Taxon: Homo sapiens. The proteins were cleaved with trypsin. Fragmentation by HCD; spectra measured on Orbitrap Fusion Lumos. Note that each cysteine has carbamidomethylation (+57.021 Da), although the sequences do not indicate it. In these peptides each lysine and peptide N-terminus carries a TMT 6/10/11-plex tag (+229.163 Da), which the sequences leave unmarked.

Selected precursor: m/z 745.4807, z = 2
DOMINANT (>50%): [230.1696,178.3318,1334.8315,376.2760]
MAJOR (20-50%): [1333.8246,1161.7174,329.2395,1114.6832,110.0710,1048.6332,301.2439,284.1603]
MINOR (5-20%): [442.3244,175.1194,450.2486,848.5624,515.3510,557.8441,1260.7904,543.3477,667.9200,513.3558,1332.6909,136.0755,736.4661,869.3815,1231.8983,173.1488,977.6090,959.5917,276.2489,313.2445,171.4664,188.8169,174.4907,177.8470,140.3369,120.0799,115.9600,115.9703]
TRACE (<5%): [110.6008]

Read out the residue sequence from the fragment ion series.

The neutral mass calculated from the precursor m/z 745.4807 and charge 2+ is 1488.947 Da.

y-ion ladder, read starting at the C-terminus, from H2O plus a proton (19.018):
y1 376.2760: +357.2582 = K(+229.16)
y3 848.5624: +472.2864 = perhaps D + K(+229.16) (order unknown)
y4 977.6090: +129.0466 = E
y5 1048.6332: +71.0242 = A
y6 1161.7174: +113.0842 = L/I
What remains between the final y ion and the whole peptide (MH+)? 328.24 = V with the terminal +229.16

b ladder, starting at 1.007 for a proton, read from the N-terminus:
b1 329.2395: +328.2322 = V with the terminal +229.16
b2 442.3244: +113.0849 = L/I
b3 513.3558: +71.0314 = A
b 1114.6832: +601.3274 = a stretch that the mass alone does not identify
The gap from the last b ion to the whole peptide (MH+, less water) is 357.26, which corresponds to K(+229.16)

Result: VLAE(472.2864 Da)K, incomplete where a mass is shown. L is written for L/I.

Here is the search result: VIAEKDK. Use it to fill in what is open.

The gap of 472.2864 is K(+229.16)D, calculated 472.285.
The peptide's calculated mass is 1488.948 Da.

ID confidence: high
Interpreted peaks: 230.1696: intact tag, 301.2439: a1, 329.2395: b1, 376.2760: y1, 442.3244: b2, 513.3558: b3, 557.8441: b6^2, 736.4661: parent-H2O^2, 848.5624: y3, 959.5917: y4-H2O, 977.6090: y4, 1048.6332: y5, 1114.6832: b6, 1161.7174: y6